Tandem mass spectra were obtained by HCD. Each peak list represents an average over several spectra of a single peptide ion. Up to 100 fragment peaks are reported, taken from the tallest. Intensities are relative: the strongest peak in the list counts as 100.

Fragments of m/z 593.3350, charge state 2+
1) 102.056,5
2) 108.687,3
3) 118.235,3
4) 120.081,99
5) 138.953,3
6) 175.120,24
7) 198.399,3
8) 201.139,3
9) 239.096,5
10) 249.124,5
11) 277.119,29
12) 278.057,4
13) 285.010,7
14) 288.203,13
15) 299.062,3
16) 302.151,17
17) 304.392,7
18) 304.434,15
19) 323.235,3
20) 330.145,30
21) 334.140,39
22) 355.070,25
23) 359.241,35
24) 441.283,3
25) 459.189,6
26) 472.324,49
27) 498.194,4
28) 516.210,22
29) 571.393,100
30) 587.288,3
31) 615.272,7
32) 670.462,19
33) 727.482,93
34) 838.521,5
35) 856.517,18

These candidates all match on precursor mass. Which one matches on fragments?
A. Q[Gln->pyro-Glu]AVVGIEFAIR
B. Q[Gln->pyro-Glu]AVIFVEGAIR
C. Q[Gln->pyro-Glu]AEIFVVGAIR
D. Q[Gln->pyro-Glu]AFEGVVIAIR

D fits best. Ion types: b and y; matched: 3 for A, 3 for B, 3 for C and 11 for D.

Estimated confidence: high
Assigned peaks: 102.06: E immonium, 120.08: F immonium, 175.12: y1+, 249.12: FE-CO internal, 277.12: FE internal, 288.20: y2+, 302.15: a3+, 330.15: b3+, 334.14: FEG internal, 359.24: y3+, 459.19: b4+, 472.32: y4+, 498.19: b5-H2O+, 516.21: b5+, 571.39: y5+, 587.29: a6+, 615.27: b6+, 670.46: y6+, 727.48: y7+, 838.52: y8-H2O+